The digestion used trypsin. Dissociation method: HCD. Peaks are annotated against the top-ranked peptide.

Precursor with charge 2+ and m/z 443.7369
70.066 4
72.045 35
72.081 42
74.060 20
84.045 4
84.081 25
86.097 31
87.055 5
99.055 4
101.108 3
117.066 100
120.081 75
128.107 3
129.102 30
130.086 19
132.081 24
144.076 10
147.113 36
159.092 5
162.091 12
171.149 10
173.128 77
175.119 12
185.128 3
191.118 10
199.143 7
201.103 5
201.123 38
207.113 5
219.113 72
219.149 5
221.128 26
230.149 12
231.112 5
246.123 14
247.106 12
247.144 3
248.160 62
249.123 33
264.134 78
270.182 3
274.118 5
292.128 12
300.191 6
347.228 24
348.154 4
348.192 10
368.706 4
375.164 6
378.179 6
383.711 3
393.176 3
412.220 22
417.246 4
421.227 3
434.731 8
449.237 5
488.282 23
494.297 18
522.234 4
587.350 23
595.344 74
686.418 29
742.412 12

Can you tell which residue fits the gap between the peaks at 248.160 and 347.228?
The interval measures 99.068 and matches valine (V), residue mass 99.068.

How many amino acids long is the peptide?
7 residues long.

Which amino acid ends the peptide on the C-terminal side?
Lysine [K].

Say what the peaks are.
147.113 y1+ +K; 248.160 y2+ +T; 347.228 y3+ +V; 494.297 y4+ +F; 595.344 y5+ +T; 742.412 y6+ +F; 292.128 b2+ +[+57.0215]-SF; 393.176 b3+ +T; 129.102 y1-H2O+; 130.086 y1-NH3+; 230.149 y2-H2O+; 274.118 b2-H2O+; 375.164 b3-H2O+; 522.234 b4-H2O+; 117.066 a1+; 264.134 a2+; 434.731 prec-H2O++; 173.128 internal VT-CO; 201.123 internal VT; 219.149 internal FV-CO; 221.128 internal FT-CO; 231.112 internal FT-H2O; 247.144 internal FV; 249.123 internal FT; 348.192 internal TFV; 449.237 internal TFVT; 72.081 immonium V; 74.060 immonium T; 84.081 immonium K-NH3; 101.108 immonium K; 120.081 immonium F

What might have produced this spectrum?
[+57.0215]-SFTFVTK
Estimated probability: 90%

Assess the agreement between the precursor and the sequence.
Computed m/z 443.7371, giving -0.4 ppm error.

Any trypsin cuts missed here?
There are none.

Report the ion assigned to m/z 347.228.
Assignment for m/z 347.228: y3+, i.e. the last 3 residues (VTK), charge 1+.